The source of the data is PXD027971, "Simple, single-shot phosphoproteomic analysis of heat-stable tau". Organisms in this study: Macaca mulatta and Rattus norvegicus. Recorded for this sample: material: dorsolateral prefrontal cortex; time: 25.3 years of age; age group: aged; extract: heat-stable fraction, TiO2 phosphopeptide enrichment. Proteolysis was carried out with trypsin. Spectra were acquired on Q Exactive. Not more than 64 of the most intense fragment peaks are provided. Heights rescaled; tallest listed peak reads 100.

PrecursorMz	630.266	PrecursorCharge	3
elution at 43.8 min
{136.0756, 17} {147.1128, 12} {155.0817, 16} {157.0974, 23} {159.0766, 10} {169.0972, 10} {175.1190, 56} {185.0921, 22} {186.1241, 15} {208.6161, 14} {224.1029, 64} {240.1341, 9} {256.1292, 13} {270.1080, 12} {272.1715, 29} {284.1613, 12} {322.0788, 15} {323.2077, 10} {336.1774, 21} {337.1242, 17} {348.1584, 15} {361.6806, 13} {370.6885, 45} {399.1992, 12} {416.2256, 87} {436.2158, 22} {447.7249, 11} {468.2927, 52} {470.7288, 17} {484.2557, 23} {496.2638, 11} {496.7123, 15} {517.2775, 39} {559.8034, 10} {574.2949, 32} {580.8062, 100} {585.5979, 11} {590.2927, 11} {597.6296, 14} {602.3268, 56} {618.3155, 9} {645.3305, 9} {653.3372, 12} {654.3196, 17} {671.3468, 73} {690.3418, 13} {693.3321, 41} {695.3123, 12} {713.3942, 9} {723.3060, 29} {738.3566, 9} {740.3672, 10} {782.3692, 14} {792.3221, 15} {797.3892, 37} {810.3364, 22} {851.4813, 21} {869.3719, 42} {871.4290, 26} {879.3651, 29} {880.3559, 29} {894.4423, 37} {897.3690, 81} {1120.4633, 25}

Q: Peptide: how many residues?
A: Residues: 19.

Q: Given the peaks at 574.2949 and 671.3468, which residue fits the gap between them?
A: Observed difference: 97.0519. Matching residue: proline (P). Residue mass: 97.0528.

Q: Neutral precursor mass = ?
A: In daltons, 1887.776, from (m/z − 1.00728) × 3.

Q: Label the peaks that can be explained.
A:
ion	m/z
y1	175.1190
y4	416.2256
y4^2+	208.6161
y5	517.2775
y6	574.2949
y7	671.3468
y7^2+	336.1774
y10^2+	496.7123
b7	723.3060
b8	810.3364
b9	897.3690
y4-NH3	399.1992
y7-H2O	653.3372
y7-NH3	654.3196
y8-H3PO4	740.3672
y8-H3PO4^2+	370.6885
y9-H3PO4	797.3892
y10-H3PO4	894.4423
y10-H3PO4^2+	447.7249
b8-H2O	792.3221
b9-H2O	879.3651
b12-H3PO4	1120.4633
a7	695.3123
a9	869.3719
int PG	155.0817
int SP-CO	157.0974
int GT	159.0766
int SP	185.0921
int PGT	256.1292
int PGS[Phospho]	322.0788
immonium Y	136.0756

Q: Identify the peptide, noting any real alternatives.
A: SGDRSGYSSPGS[Phospho]PGTPGSR
Probability correct: 0.99
Alternative assignments: none close

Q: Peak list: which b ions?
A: b7, b8 and b9.